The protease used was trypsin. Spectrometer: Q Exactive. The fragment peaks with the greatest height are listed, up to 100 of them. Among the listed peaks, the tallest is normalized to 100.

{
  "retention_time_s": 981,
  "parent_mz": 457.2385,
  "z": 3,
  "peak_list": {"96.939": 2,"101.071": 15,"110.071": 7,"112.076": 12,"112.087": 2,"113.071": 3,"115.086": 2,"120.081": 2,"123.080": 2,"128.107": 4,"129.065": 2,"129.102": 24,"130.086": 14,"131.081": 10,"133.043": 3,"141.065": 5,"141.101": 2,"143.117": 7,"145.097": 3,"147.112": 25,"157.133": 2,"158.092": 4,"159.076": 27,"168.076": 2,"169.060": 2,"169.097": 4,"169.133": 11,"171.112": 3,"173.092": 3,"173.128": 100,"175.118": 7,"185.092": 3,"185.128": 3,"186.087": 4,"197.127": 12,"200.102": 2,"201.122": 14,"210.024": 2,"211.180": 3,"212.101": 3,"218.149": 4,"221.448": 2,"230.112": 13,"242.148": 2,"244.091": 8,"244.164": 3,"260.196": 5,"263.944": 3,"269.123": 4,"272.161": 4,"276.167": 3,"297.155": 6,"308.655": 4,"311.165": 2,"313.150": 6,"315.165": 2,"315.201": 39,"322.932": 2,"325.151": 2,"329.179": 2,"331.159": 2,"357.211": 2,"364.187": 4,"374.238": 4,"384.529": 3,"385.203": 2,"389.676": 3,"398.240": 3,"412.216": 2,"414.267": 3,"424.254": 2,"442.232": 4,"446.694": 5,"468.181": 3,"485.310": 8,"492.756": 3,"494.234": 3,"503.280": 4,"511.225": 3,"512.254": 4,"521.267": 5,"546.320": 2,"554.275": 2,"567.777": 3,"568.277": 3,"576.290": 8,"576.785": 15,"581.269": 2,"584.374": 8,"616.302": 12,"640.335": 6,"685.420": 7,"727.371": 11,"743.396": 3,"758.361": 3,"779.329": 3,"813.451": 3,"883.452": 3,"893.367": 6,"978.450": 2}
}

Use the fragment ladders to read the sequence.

The neutral mass calculated from the precursor m/z 457.2385 and charge 3+ is 1368.694 Da.

y series, read from the C-terminus, starting from water plus a proton (19.018):
y1 147.112: +128.094 = K
y2 260.196: +113.084 = L/I
y3 374.238: +114.042 = N
y4 503.280: +129.042 = E
y5 640.335: +137.055 = H
y6 727.371: +87.036 = S
y(n) 883.452: +156.081 = perhaps G + V (order unknown)
Gap from the last y ion to MH+: 486.25 = an open gap

Here is the b series, read from the N-terminus and starting from a proton (1.007):
b2 201.122: +200.115 = perhaps L/I + S, or T + V (order unknown)
b3 329.179: +128.057 = Q

From b 329.179, y 883.452 and the neutral mass: 158.08 = perhaps A + S, or G + T (order unknown)

Together the steps give {200.115}Q{158.08}{156.081}SHENLK, with each open stretch written as its mass. Mass does not tell L from I, so L stands for either.

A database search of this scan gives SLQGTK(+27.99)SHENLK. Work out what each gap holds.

200.115: SL, 200.116 by calculation
158.08: GT, 158.069 by calculation
156.081: K(+27.99), 156.090 by calculation
The whole peptide comes to 1368.700 Da, against 1368.694 measured.

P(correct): 90%
Peak assignments: 101.071 = imm(Q); 110.071 = imm(H); 129.102 = y1-H2O; 130.086 = y1-NH3; 147.112 = y1; 173.128 = a2; 201.122 = b2; 260.196 = y2; 297.155 = internal GTK(+27.99)-H2O; 315.165 = internal GTK(+27.99); 329.179 = b3; 357.211 = y3-NH3; 364.187 = y6++; 374.238 = y3; 442.232 = y7++; 468.181 = internal SHEN; 492.756 = y8++; 494.234 = internal HENL; 503.280 = y4; 521.267 = y9++; 576.290 = y10-H2O++; 576.785 = y10-NH3++; 640.335 = y5; 727.371 = y6; 883.452 = y7; 978.450 = b9-H2O